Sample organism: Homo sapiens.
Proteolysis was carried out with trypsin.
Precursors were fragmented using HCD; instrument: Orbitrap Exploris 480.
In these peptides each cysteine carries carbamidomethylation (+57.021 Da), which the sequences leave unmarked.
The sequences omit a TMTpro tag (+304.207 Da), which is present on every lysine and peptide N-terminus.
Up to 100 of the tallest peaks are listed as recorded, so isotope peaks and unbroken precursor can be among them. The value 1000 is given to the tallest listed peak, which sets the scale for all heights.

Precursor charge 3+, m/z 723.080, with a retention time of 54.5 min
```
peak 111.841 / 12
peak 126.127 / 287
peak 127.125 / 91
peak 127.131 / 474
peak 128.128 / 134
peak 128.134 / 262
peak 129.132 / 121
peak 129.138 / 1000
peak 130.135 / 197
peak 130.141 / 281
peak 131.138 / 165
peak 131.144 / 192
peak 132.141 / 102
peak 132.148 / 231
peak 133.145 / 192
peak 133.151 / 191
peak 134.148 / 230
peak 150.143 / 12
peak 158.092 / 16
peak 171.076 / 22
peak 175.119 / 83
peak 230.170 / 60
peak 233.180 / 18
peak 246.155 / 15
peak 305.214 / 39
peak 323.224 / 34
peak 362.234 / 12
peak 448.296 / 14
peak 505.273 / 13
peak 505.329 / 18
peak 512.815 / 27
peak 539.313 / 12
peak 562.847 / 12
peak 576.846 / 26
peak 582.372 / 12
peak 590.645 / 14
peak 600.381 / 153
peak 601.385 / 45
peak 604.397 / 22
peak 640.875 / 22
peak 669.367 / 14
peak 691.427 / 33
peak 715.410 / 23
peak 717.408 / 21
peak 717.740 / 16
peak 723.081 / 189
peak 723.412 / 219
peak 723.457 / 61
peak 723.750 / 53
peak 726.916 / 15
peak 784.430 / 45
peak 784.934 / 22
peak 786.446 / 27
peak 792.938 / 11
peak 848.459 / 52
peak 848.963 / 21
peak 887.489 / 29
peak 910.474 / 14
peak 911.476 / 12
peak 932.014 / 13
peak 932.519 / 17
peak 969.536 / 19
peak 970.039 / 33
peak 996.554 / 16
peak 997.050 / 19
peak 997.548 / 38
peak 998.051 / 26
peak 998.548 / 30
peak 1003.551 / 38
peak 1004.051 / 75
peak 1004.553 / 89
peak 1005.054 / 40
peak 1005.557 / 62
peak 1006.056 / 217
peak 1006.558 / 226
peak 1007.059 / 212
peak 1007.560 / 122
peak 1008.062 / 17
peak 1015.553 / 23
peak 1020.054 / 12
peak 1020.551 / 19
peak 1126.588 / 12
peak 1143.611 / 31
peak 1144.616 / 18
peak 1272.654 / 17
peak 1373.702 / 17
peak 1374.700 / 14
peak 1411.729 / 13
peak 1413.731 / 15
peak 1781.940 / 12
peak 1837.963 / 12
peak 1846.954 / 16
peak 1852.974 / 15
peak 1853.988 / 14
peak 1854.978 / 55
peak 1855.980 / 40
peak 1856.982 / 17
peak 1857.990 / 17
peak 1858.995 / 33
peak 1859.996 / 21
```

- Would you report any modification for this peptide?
  No, nothing to report.

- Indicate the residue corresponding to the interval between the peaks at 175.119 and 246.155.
  The spacing of 71.036 matches alanine (A), whose residue mass is 71.037.

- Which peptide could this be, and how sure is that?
  GKTEQQTADQLLAR (0.99)

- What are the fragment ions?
  175.119 is y1, 246.155 is y2, 600.381 is y5, 715.410 is y6, 786.446 is y7, 887.489 is y8, 1015.553 is y9, 1143.611 is y10, 1272.654 is y11, 1373.702 is y12, 362.234 is b1, 448.296 is b3++, 512.815 is b4++, 576.846 is b5++, 640.875 is b6++, 726.916 is b8++, 784.430 is b9++, 848.459 is b10++, 158.092 is y1-NH3, 997.548 is y9-H2O, 1126.588 is y10-NH3, 717.408 is precursor-NH3+++, 723.081 is precursor+++, 305.214 is cleaved tag, 126.127 is reporter, 127.125 is reporter, 127.131 is reporter, 128.128 is reporter, 128.134 is reporter, 129.132 is reporter, 129.138 is reporter, 130.135 is reporter, 130.141 is reporter, 131.138 is reporter, 131.144 is reporter, 132.141 is reporter, 132.148 is reporter, 133.145 is reporter, 133.151 is reporter, 134.148 is reporter, 601.385 is y5 iso1, 717.740 is precursor-NH3+++ iso1, 723.412 is precursor+++ iso1, 723.750 is precursor+++ iso2, 784.934 is b9++ iso1, 848.963 is b10++ iso1, 998.548 is y9-H2O iso1, 1144.616 is y10 iso1, 1374.700 is y12 iso1

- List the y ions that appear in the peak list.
  y1, y2, y5, y6, y7, y8, y9, y10, y11 and y12.

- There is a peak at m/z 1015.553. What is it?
  The annotation at m/z 1015.553 is y9, which stands for the last 9 residues (QTADQLLAR), charge 1+.

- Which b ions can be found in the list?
  b1, b3, b4, b5, b6, b8, b9 and b10.